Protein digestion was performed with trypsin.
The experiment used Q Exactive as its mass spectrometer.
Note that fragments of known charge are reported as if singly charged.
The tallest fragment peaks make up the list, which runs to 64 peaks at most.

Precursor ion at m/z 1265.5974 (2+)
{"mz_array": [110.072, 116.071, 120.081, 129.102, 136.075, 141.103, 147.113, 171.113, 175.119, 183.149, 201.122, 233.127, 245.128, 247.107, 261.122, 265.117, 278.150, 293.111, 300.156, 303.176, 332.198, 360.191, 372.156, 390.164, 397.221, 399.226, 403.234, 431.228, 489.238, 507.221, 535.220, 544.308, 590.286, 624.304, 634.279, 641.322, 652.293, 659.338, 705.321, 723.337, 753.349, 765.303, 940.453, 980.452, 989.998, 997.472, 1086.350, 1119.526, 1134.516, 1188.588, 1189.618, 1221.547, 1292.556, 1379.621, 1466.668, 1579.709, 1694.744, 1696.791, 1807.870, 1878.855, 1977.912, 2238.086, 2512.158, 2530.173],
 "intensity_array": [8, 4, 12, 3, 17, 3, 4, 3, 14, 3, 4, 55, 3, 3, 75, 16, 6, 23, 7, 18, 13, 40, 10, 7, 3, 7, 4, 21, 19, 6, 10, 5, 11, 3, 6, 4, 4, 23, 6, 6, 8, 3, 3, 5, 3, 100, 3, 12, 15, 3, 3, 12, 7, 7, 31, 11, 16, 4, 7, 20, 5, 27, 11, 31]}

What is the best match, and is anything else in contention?
EYPYVALDISSASHPFYTGEQR
Conf.: 99%

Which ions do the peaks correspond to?
- immonium H, 110.072
- immonium F, 120.081
- immonium Y, 136.075
- int VA, 171.113
- y1, 175.119
- int IS, 201.122
- int YP-CO, 233.127
- int PF, 245.128
- int YP, 261.122
- a2, 265.117
- b2, 293.111
- int ALD, 300.156
- y2, 303.176
- int PYV, 360.191
- b3-H2O, 372.156
- b3, 390.164
- int PYVA, 431.228
- y4, 489.238
- b4-H2O, 535.220
- int PYVAL, 544.308
- y5, 590.286
- b5-H2O, 634.279
- b5, 652.293
- int PYVALD, 659.338
- b6-H2O, 705.321
- b6, 723.337
- y6, 753.349
- y8-NH3, 980.452
- y8, 997.472
- y20++, 1119.526
- y9, 1134.516
- y10, 1221.547
- y12, 1379.621
- y13, 1466.668
- y15, 1694.744
- y16, 1807.870
- y17, 1878.855
- y20, 2238.086
- prec, 2530.173

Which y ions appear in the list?
y1, y2, y4, y5, y6, y8, y9, y10, y12, y13, y15, y16, y17 and y20.

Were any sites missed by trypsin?
No.

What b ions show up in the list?
b2, b3, b5 and b6.